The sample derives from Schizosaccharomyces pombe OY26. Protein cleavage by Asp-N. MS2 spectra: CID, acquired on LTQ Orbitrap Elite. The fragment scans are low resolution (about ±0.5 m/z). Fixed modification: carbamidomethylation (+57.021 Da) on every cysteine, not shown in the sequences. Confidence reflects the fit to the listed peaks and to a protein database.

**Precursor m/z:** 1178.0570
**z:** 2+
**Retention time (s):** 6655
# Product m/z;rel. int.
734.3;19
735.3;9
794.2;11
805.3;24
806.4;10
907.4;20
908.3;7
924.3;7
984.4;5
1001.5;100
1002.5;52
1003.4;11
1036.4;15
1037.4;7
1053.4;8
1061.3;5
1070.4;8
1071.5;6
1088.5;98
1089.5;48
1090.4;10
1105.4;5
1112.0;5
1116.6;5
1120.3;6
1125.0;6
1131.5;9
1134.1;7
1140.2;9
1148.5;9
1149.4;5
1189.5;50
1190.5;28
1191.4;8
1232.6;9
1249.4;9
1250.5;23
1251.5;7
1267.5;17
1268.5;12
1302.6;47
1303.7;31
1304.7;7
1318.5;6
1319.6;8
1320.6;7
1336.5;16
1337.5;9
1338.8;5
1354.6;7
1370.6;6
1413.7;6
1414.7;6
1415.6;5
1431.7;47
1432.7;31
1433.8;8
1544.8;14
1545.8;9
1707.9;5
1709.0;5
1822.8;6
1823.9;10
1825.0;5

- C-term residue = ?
  That is glutamine (Q).

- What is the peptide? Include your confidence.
  DNFGVDYIELTSPVASEQSRQ
ID confidence: 99%

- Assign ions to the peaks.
  m/z 734.3: y6
m/z 735.3: y6 isotope
m/z 794.2: b7-NH3
m/z 805.3: y7
m/z 806.4: y7 isotope
m/z 907.4: b8-NH3
m/z 908.3: b8-NH3 isotope
m/z 924.3: b8
m/z 984.4: y9-NH3
m/z 1001.5: y9
m/z 1002.5: y9 isotope
m/z 1036.4: b9-NH3
m/z 1037.4: b9-NH3 isotope
m/z 1053.4: b9
m/z 1088.5: y10
m/z 1089.5: y10 isotope
m/z 1148.5: b10-H2O
m/z 1189.5: y11
m/z 1190.5: y11 isotope
m/z 1249.4: b11-H2O
m/z 1250.5: b11-NH3
m/z 1251.5: b11-NH3 isotope
m/z 1267.5: b11
m/z 1268.5: b11 isotope
m/z 1302.6: y12
m/z 1303.7: y12 isotope
m/z 1336.5: b12-H2O
m/z 1354.6: b12
m/z 1413.7: y13-H2O
m/z 1431.7: y13
m/z 1432.7: y13 isotope
m/z 1544.8: y14
m/z 1545.8: y14 isotope
m/z 1707.9: y15
m/z 1709.0: y15 isotope
m/z 1822.8: y16